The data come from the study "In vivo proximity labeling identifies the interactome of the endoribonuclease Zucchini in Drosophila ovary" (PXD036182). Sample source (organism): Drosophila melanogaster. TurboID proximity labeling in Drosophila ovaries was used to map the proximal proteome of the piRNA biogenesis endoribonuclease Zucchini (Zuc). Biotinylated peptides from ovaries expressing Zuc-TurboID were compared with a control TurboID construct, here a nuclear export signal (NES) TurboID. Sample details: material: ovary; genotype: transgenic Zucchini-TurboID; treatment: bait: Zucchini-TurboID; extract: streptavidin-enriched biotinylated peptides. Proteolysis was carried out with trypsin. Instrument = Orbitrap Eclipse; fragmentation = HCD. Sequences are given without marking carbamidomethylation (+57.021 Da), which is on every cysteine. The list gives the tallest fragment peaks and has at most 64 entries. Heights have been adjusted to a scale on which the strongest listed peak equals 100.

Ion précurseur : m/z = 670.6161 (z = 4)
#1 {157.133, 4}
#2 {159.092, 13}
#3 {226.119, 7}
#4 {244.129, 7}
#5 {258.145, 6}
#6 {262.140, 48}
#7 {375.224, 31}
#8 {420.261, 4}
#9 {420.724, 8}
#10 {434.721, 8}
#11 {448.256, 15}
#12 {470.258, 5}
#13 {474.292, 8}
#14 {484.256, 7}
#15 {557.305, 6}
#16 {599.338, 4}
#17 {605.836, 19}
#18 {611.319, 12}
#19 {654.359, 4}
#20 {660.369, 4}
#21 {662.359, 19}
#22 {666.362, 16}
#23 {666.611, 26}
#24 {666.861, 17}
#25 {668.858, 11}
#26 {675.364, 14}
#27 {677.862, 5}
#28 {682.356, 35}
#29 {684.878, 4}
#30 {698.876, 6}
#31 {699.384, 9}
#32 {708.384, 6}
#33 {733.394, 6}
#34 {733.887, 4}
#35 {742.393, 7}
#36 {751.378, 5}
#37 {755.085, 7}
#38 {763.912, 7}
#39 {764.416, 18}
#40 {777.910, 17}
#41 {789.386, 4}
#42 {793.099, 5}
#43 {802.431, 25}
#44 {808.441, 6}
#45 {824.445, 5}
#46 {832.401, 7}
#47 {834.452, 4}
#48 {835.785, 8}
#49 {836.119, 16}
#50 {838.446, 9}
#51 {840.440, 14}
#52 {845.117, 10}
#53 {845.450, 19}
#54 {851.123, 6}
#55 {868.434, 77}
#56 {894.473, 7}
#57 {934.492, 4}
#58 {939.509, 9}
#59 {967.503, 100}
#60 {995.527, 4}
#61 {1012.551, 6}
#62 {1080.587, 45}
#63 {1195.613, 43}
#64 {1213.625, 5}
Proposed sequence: (+42.01)-AARRIAQSSINWSALAERVPANQK
P(correct): 0.90
Mods: acetylation on the N-terminus
Formula: C115H191N39O35
Theoretical neutral mass: 2678.4365 Da
Mass error: -0.4 ppm
Cleavages seen: 11 of 23
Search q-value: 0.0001
Protein match: ATP synthase subunit d, mitochondrial (ATPsynD, Q24251)
Position in protein: 2-25
Neutral mass: 2678.435 Da
Order taken from the database: A1-N11, A16-E17, P20-A21
Peak annotations: W immonium at 159.092, y2-NH3 at 258.145, y5 at 557.305, b11++ at 605.836, precursor-NH3++++ at 666.362, precursor-NH3++++ M+1 at 666.611, precursor-NH3++++ M+2 at 666.861, b18+++ at 675.364, b12++ at 698.876, b12++ M+1 at 699.384, b19+++ at 708.384, b13++ at 742.393, b21+++ at 764.416, b14++ at 777.910, b22+++ at 802.431, b15++ at 834.452, y15-NH3++ at 840.440, b23+++ at 845.117, b23+++ M+1 at 845.450, b17++ at 934.492, y9-NH3 at 995.527, y9 at 1012.551